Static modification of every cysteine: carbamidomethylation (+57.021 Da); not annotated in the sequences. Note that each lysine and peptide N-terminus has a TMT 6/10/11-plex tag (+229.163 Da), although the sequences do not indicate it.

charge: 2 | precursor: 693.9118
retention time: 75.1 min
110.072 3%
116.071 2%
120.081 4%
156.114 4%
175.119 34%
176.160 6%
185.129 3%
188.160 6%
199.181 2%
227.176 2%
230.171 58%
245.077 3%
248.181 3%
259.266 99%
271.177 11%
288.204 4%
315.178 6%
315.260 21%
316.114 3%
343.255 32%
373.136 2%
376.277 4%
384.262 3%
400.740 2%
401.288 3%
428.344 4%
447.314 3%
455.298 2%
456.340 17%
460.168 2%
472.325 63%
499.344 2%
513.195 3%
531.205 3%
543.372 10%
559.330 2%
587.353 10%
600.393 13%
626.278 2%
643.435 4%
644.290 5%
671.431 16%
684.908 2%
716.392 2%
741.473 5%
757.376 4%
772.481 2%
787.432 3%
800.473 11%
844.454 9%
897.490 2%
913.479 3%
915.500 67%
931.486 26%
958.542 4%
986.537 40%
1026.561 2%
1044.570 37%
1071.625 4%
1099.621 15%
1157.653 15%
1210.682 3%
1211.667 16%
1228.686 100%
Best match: LLSGAEDALLR (99%)
Monoisotopic mass: 1385.8081 Da
Error: +0.7 ppm
Matched intensity: 65%
Backbone bonds with an ion: 10 of 10
Organism: Bacillus subtilis
Residues whose order the peaks leave open: none
Ion assignments: 175.12 y(1)+, 185.13 internal-AL, 199.18 internal-LL-CO, 227.18 internal-LL, 230.17 tag ion, 245.08 internal-ED, 271.18 y(2)-NH3+, 288.20 y(2)+, 315.26 a(1)+, 316.11 internal-AED, 343.26 b(1)+, 373.14 internal-GAED, 384.26 y(3)-NH3+, 401.29 y(3)+, 428.34 a(2)+, 455.30 y(4)-NH3+, 456.34 b(2)+, 472.33 y(4)+, 543.37 b(3)+, 587.35 y(5)+, 600.39 b(4)+, 643.44 a(5)+, 671.43 b(5)+, 684.91 prec-H2O++, 716.39 y(6)+, 772.48 a(6)+, 787.43 y(7)+, 800.47 b(6)+, 844.45 y(8)+, 897.49 b(7)-H2O+, 913.48 y(9)-H2O+, 915.50 b(7)+, 931.49 y(9)+, 958.54 a(8)+, 986.54 b(8)+, 1026.56 y(10)-H2O+, 1044.57 y(10)+, 1071.63 a(9)+, 1099.62 b(9)+

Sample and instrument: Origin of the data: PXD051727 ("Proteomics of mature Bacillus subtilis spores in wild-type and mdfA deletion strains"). This one is from Bacillus subtilis PY79. Proteolysis: trypsin. The mass spectrometer was Orbitrap Fusion.